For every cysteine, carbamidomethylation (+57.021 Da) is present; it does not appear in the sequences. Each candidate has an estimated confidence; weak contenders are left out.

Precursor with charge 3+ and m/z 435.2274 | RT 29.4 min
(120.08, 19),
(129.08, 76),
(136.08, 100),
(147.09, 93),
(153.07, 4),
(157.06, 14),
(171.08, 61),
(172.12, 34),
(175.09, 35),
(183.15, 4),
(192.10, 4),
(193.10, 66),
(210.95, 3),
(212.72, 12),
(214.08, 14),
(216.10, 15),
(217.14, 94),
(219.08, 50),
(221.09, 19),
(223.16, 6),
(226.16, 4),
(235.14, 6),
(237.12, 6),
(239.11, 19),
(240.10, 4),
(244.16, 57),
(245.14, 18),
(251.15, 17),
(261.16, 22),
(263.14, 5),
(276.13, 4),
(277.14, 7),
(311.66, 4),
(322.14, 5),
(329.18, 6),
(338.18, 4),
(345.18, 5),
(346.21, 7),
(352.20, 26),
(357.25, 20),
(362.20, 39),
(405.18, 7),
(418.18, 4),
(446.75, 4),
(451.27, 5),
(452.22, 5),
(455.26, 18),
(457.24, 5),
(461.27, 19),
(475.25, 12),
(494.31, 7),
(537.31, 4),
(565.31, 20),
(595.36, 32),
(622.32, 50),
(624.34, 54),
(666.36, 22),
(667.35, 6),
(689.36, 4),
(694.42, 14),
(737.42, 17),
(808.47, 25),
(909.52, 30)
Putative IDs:
1. SSGYTNVTHLPK: 99%
Modified residues: none | Molecular formula: C57H90N16O19 | Error: +2.7 ppm | Matched intensity: 29% | Protein match: D-3-phosphoglycerate dehydrogenase (serA-2, Q577L4) | Organism: Brucella abortus | Neutral mass: 1302.660 Da
Peak annotations:
136.08	Y immonium
157.06	b2-H2O
214.08	b3-H2O
226.16	y2-H2O
244.16	y2
322.14	internal-GYT
338.18	internal-VTH
352.20	internal-THL
357.25	y3
446.75	y8-NH3++
451.27	internal-VTHL
452.22	internal-NVTH
455.26	y8++
494.31	y4
565.31	y10++
595.36	y5
694.42	y6
808.47	y7
909.52	y8

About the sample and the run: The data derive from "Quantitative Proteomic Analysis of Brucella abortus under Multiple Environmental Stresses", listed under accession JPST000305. The sample comes from Brucella abortus. Brucella abortus was exposed for 3 h to seven single stresses (serum, nutrient starvation, acid/heat/salt/osmotic, peroxide/nitric oxide, oxygen deficiency, iron limitation, polymyxin B) and a combined multi-stress, then compared with a control grown in tryptic soy broth. Label-free proteomics quantified the proteome changes, with two biological and two technical replicates per condition. Recorded for this sample: strain: 104-M; material: cells. Proteins were digested with trypsin. What were the spectra measured on? Q Exactive.